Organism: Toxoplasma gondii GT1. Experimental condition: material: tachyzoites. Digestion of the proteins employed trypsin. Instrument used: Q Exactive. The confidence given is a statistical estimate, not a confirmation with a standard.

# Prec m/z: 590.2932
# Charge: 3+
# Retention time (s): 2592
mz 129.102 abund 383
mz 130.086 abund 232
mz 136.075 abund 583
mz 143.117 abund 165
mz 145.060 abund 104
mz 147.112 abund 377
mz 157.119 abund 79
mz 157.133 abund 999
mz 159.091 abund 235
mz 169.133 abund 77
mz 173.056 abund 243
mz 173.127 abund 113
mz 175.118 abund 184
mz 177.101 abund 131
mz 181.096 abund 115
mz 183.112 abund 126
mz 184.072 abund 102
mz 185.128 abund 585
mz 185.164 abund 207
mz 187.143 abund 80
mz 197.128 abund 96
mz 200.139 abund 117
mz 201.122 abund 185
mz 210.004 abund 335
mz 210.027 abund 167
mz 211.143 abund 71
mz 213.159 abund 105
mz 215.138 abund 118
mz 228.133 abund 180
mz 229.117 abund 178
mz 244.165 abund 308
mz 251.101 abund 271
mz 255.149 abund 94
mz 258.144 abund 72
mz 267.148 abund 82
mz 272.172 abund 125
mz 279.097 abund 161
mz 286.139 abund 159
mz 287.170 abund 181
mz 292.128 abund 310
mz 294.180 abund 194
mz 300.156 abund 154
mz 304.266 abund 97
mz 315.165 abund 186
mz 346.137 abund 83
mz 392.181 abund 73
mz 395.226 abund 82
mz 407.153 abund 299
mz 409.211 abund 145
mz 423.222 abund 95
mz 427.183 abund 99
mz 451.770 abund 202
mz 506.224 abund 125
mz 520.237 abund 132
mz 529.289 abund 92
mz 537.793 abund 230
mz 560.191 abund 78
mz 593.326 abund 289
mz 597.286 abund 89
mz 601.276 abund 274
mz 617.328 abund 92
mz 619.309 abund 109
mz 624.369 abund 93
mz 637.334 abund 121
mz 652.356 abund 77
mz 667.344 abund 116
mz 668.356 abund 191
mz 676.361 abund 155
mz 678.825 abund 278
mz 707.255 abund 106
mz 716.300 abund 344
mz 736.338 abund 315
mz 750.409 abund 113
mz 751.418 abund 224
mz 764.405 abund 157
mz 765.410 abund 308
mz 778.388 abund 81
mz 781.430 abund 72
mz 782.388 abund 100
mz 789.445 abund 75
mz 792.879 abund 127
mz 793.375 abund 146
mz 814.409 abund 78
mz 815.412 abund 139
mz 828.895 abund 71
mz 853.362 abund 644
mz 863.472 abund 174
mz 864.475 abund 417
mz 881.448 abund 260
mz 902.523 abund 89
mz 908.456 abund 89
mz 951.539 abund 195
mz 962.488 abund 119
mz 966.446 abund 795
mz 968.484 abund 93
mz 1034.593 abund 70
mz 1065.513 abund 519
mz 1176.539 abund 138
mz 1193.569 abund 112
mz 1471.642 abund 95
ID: LAIDYQVLHDC[Carbamidomethyl]FFK
ID confidence: 0.99
Modifications: carbamidomethylation on C11; Cleavages seen: 11 of 13; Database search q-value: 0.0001; Source protein: PSP protein (TGGT1_314740, S7UMG6); Residues: 366-379; Protein's organism: Toxoplasma gondii; Neutral mass: 1767.858 Da; Order taken from the database: L1-A2, C11-F12
Peak annotations: 147.112 = y1 | 294.180 = y2 | 601.276 = y4 | 716.300 = y5 | 853.362 = y6 | 427.183 = y6++ | 966.446 = y7 | 1065.513 = y8 | 1193.569 = y9 | 597.286 = y9++ | 678.825 = y10++ | 1471.642 = y11 | 736.338 = y11++ | 792.879 = y12++ | 185.128 = b2 | 129.102 = y1-H2O | 130.086 = y1-NH3 | 1176.539 = y9-NH3 | 395.226 = b4-H2O | 157.133 = a2 | 300.156 = internal AID | 392.181 = internal IDY | 407.153 = internal DYQ | 506.224 = internal DYQV | 520.237 = internal IDYQ | 560.191 = internal HDC[Carbamidomethyl]F | 136.075 = imm(Y) | 793.375 = y12++ 13C